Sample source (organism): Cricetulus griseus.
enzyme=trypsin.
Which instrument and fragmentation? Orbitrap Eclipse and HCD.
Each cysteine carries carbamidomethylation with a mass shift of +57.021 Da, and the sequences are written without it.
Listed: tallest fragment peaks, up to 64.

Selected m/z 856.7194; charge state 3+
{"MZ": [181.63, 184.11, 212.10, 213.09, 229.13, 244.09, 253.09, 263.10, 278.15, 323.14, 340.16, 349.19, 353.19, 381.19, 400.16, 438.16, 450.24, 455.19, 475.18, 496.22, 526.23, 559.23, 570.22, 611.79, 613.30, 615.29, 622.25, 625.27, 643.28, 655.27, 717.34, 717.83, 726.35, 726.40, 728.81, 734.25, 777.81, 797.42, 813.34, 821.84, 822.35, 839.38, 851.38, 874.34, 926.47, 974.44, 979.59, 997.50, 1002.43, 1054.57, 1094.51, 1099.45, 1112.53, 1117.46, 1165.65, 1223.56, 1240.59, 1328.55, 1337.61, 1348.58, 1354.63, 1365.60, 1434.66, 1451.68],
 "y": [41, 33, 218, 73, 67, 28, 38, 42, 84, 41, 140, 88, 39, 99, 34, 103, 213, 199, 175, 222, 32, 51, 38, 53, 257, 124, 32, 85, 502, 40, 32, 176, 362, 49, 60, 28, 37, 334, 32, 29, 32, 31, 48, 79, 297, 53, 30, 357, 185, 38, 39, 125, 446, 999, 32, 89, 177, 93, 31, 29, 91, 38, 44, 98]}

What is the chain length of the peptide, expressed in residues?
Its length is 23 residues.

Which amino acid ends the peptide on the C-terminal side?
It is lysine (K).

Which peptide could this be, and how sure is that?
GSVHDFPDFDPNQDAEALYTAMK
Probability correct: 99%

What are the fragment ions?
1117.46  b(10)+
643.28  b(6)+
1112.53  y(10)+
726.35  y(13)++
997.50  y(9)+
797.42  y(7)+
926.47  y(8)+
613.30  y(5)+
496.22  b(5)+
212.10  internal PN
450.24  y(4)+
455.19  internal DPNQ
1002.43  b(9)+
1240.59  y(11)+
717.83  y(13)-NH3++
475.18  internal DFPD
340.16  internal PNQ
1099.45  b(10)-H2O+
615.29  a(6)+
381.19  b(4)+
1451.68  y(13)+
1328.55  b(12)+
1354.63  y(12)+
1223.56  y(11)-NH3+
349.19  y(3)+
625.27  b(6)-H2O+
278.15  y(2)+
213.09  internal PD
728.81  b(13)++
611.79  y(11)-H2O++
974.44  a(9)+
559.23  b(10)++
1434.66  y(13)-NH3+
263.10  internal DF
655.27  internal PNQDAE
353.19  a(4)+
1094.51  y(10)-H2O+
253.09  internal HD
777.81  b(14)-NH3++
400.16  internal HDF
184.11  internal PN-CO
717.34  y(13)-H2O++
813.34  b(15)-NH3++
526.23  internal PNQDA
1337.61  y(12)-NH3+
821.84  b(15)++
244.09  internal QD

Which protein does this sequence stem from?
Annexin (I79_005451, G3H576), residues 4 to 26; it is shared, with other genes numbering 1.

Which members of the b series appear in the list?
b4, b5, b6, b9, b10, b12, b13 and b15.